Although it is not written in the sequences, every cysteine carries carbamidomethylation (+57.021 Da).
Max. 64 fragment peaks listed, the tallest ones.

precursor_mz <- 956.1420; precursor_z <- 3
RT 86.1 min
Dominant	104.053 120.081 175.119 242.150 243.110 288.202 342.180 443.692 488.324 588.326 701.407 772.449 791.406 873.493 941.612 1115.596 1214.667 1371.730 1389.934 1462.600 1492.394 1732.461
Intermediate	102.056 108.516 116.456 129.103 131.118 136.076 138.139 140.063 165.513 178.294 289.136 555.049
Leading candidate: IQMFSALEVADMCGVVNQTAINWIR (highly likely)
Modified residues: only the fixed ones; Chemical formula: C125H200N34O37S3; Mass error: +2.3 ppm; Backbone bonds with an ion: 10 of 24; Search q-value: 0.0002; Neutral mass: 2865.404 Da
Peaks accounted for:
m/z 102.056: immonium E
m/z 104.053: immonium M
m/z 120.081: immonium F
m/z 175.119: y1
m/z 242.150: b2
m/z 243.110: internal NQ
m/z 288.202: y2
m/z 342.180: internal VNQ
m/z 588.326: y4
m/z 701.407: y5
m/z 772.449: y6
m/z 791.406: b7
m/z 873.493: y7
m/z 1115.596: y9
m/z 1214.667: y10

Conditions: Proteolysis was carried out with trypsin. Spectrometer: Q Exactive.